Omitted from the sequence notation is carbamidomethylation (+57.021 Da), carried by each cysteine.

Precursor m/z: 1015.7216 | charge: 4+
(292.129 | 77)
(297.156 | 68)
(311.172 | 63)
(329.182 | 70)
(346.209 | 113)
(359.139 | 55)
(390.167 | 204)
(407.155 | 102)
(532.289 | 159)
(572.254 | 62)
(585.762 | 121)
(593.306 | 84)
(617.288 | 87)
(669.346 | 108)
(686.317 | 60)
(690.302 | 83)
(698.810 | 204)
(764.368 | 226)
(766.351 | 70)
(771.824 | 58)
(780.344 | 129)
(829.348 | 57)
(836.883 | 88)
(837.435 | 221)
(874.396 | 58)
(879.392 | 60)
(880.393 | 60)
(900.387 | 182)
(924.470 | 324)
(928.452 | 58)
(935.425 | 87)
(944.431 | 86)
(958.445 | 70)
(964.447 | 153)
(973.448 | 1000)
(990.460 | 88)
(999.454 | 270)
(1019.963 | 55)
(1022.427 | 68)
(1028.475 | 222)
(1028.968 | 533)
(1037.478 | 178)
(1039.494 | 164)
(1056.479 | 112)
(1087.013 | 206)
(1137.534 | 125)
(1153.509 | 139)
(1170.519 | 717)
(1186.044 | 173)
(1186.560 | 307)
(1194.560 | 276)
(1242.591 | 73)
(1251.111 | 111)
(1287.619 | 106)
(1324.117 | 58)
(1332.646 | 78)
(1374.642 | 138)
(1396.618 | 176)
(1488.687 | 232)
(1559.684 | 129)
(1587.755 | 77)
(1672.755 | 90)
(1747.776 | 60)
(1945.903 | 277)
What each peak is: b2 292.129 | y3-NH3 329.182 | y3 346.209 | internal-PTC 359.139 | internal-PEY 390.167 | b3 407.155 | y4 532.289 | internal-PTCVN 572.254 | b11++ 585.762 | internal-PHSTAV 593.306 | y5 669.346 | b13-NH3++ 690.302 | b13++ 698.810 | b14-NH3++ 771.824 | b14++ 780.344 | b7 829.348 | b15++ 836.883 | y7 837.435 | y15++ 874.396 | b8 900.387 | y8 924.470 | b17-H2O++ 935.425 | b17++ 944.431 | y17-H2O++ 964.447 | y17++ 973.448 | b9 999.454 | y18-H2O++ 1028.475 | y18-NH3++ 1028.968 | y18++ 1037.478 | y9 1039.494 | b10 1056.479 | y19++ 1087.013 | y20++ 1137.534 | b11 1170.519 | y21-NH3++ 1186.044 | y10 1186.560 | y21++ 1194.560 | y22-NH3++ 1242.591 | y22++ 1251.111 | y11 1287.619 | y23-NH3++ 1324.117 | y23++ 1332.646 | y12 1374.642 | b13 1396.618 | y13 1488.687 | b14 1559.684 | y14 1587.755 | b15 1672.755 | y15 1747.776 | y17 1945.903
ID: YQDPHSTAVGNPEYLNTVQPTCVNSTFDSPAHWAQK
Posterior probability: 99%
Alternative assignments: none close
PTMs: only the fixed ones
Bonds covered: 26 of 35
Protein match: Epidermal growth factor receptor (EGFR, P00533)
Organism: Homo sapiens

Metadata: The sample comes from Homo sapiens. Sample details: material: cells; extract: EGFR immunoprecipitate; method: AP-MS, Q Exactive. These are HCD spectra.